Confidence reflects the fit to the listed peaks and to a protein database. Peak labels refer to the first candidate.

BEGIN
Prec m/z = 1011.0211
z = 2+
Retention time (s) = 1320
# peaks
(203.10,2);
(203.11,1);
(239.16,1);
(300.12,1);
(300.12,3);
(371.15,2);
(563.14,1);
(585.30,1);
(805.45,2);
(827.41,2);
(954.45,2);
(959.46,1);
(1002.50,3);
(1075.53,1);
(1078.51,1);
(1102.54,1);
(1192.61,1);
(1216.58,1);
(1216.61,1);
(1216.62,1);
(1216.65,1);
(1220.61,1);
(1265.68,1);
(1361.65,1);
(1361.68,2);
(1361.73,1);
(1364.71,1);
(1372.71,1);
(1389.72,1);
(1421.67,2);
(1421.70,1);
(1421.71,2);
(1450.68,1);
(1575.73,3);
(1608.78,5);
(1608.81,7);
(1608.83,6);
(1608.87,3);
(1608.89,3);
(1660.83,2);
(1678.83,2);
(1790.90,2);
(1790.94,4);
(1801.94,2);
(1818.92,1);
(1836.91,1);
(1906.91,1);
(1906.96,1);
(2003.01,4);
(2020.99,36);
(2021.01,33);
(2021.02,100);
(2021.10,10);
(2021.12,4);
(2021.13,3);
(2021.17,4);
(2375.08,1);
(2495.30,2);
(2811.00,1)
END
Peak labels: y_2+ +PS (203.10), y_14+ (1608.81), y_17++ +PSD (954.45), b_11+ (1216.61), b_12+ +R (1372.71), b_16+ (1818.92), y_11-NH3+ (1364.71), y_12-NH3+ (1421.67), b_16-NH3+ (1801.94), a_16+ (1790.94), precursor-NH3++ (1002.50), precursor+ (2021.02)
Peptide call: LPSDAVGYRQEREGFLPS (strong, 90%)
Modified residues: none | Theoretical neutral mass: 2020.0014 Da | Mass error: +13.0 ppm | Bond coverage: 5 of 17 | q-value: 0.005 | Protein: Sodium-coupled neutral amino acid transporter 5 (SLC38A5, Q8WUX1) | Position in protein: 12-29 | Organism: Homo sapiens | Stretches of unproven order: P2-D4, A5-E11, E13-L16, P17-S18

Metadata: The sample was prepared from Homo sapiens. The sample: run type: fraction series; strain: IHW09100; material: HLA-homozygous B lymphoblastoid cells; medium: RPMI with 15% fetal bovine serum and sodium pyruvate; extract: HLA-DQ-bound peptides (SPVL3 antibody affinity eluate); fraction: RP-HPLC fraction 20. Keep in mind that nobody digested this sample with a protease before measuring it. Instrument = TripleTOF 5600.